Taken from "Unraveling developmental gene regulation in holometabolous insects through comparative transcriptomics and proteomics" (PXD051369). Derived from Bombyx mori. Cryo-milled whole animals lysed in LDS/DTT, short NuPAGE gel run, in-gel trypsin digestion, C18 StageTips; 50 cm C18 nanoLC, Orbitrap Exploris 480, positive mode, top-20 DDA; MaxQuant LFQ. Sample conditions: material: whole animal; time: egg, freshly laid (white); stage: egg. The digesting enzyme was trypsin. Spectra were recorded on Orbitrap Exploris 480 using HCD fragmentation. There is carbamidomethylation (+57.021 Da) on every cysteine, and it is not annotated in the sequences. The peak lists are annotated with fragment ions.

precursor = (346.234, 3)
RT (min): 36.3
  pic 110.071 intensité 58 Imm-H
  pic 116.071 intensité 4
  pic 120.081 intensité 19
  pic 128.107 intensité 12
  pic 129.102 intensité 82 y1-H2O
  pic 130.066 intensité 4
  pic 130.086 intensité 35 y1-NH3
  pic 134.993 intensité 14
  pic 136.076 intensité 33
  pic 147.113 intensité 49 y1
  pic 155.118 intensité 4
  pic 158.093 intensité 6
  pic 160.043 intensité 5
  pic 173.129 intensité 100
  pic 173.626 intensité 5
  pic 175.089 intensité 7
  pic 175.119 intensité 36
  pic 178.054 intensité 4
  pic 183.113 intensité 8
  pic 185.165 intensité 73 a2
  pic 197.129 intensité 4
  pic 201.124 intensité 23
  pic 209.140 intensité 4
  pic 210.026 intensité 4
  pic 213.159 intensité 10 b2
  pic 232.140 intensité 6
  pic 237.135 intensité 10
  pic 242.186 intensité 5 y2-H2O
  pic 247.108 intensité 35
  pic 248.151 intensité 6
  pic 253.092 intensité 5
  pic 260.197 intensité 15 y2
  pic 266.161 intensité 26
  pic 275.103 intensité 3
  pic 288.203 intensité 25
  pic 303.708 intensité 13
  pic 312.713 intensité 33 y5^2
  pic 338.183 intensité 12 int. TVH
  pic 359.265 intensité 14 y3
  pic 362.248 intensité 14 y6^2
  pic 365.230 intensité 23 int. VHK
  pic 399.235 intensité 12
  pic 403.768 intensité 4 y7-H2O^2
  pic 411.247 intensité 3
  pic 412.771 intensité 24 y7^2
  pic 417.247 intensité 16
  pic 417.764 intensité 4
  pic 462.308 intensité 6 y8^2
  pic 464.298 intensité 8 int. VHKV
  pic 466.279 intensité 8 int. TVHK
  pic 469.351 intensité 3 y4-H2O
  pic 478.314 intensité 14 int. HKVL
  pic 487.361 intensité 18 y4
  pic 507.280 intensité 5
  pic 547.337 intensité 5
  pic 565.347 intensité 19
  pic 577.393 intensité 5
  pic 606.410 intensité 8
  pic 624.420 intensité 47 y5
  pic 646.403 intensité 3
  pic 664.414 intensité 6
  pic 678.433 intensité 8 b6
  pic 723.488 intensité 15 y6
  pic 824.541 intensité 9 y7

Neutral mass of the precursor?
Neutral mass: 1035.680 Da; formula: (m/z − 1.00728) × 3.

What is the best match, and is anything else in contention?
LVTVHKVLK
Reliability: confident

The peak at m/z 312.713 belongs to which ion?
The ion observed at m/z 312.713 is y5^2. It represents the last 5 residues (HKVLK), charge 2+.

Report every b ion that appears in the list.
b2 and b6.

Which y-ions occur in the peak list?
y1, y2, y3, y4, y5, y6, y7 and y8.

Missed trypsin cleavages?
1, namely after K6.